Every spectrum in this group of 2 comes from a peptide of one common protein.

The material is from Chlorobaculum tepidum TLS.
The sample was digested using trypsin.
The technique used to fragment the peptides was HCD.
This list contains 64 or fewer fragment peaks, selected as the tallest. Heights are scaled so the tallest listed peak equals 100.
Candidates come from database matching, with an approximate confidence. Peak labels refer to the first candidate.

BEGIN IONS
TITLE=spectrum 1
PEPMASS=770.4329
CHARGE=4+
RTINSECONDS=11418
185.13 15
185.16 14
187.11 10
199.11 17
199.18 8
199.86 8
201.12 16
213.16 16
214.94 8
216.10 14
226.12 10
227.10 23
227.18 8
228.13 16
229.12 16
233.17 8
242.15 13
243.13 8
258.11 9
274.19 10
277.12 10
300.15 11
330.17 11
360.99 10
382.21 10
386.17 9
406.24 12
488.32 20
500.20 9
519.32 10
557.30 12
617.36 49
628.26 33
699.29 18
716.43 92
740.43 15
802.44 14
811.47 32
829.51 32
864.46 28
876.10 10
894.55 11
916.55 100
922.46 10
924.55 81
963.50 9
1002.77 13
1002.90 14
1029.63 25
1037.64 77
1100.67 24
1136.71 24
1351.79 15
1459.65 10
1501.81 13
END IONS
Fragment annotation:
int(AL) 185.13
int(LV-CO) 185.16
int(VS) 187.11
int(PE-CO) 199.11
int(LL-CO) 199.18
int(LS) 201.12
int(LV) 213.16
int(SQ) 216.10
int(QP) 226.12
int(PE) 227.10
int(LL) 227.18
int(IN) 228.13
int(DI) 229.12
int(EQ) 258.11
y2 274.19
int(VET) 330.17
int(GEQA) 386.17
b8++ 406.24
y4 488.32
int(PESGE) 500.20
b10++ 519.32
y5 617.36
int(PESGEQ) 628.26
y6 716.43
b7 740.43
b8 811.47
y7 829.51
y16++ 864.46
y8 916.55
b9 924.55
y18-NH3++ 963.50
y9 1029.63
b10 1037.64
y10 1100.67
b11 1136.71
b13 1351.79
y14 1501.81
Rank 1: KLGVDINALLVSQPESGEQALSIVETLVR
How sure: near certain, 99%

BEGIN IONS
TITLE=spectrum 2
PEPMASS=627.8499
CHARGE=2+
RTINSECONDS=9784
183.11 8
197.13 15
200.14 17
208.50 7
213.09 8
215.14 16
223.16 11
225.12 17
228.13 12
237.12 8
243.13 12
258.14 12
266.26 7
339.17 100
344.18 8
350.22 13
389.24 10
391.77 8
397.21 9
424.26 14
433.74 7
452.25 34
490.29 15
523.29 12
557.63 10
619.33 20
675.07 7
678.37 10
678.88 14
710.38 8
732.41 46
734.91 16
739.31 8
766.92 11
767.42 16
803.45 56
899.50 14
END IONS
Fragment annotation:
a2 197.13
int(LN-CO) 200.14
int(TL) 215.14
b2 225.12
int(LN) 228.13
int(IE) 243.13
y2-H2O 258.14
b3 339.17
int(IET) 344.18
y3 389.24
a4 424.26
b4 452.25
y4 490.29
b5 523.29
y5 619.33
y6 732.41
y7 803.45
Rank 1: (pyro)-QLNLAIETLEK
How sure: near certain, 99%

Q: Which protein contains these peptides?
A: Protein RecA (recA, O52393).

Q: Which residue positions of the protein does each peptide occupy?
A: QLNLAIETLEK (21-31), KLGVDINALLVSQPESGEQALSIVETLVR (119-147).

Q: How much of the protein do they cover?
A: 40/346 residues (12%).